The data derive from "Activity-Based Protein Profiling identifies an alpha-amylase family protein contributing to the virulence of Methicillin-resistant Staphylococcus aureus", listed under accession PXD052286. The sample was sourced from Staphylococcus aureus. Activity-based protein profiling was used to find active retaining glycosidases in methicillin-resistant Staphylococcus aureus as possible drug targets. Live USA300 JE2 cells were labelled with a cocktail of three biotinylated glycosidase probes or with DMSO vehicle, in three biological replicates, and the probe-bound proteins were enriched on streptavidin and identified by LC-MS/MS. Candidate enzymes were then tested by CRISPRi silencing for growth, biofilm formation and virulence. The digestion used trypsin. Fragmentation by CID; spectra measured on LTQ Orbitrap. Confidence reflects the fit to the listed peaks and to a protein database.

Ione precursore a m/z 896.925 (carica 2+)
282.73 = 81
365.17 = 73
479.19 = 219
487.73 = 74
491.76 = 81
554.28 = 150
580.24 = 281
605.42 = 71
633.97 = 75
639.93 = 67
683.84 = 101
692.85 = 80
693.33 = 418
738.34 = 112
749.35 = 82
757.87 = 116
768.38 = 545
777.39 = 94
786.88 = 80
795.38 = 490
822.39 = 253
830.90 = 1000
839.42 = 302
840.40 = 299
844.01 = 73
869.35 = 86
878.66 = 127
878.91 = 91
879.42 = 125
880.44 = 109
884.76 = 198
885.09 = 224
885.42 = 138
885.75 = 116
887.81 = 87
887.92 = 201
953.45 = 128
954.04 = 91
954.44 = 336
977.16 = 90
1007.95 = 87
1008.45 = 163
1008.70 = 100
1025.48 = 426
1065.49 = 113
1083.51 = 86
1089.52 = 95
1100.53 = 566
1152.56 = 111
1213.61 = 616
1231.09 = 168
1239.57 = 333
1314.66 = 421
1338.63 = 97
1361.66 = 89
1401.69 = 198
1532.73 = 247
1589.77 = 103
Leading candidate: EPEVVDVANFLTSMGAN
Est. probability: 98%
Modified residues: none; Matched intensity: 56%; Backbone bonds with an ion: 11 of 16; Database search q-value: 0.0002; Species: Staphylococcus aureus; Measured neutral mass: 1791.835 Da; Peptide ends: one end was not made by the enzyme; Residues the ladder does not order: E1-V4, D6-V7, A16-N17
Assignments: 479.19 y5, 554.28 b5, 580.24 y6, 693.33 y7, 768.38 b7, 822.39 y8-H2O, 839.42 b8, 840.40 y8, 887.92 p-H2O^2, 953.45 b9, 954.44 y9, 1008.45 y10-NH3, 1025.48 y10, 1083.51 b10-NH3, 1100.53 b10, 1213.61 b11, 1239.57 y12, 1314.66 b12, 1338.63 y13, 1401.69 b13, 1532.73 b14, 1589.77 b15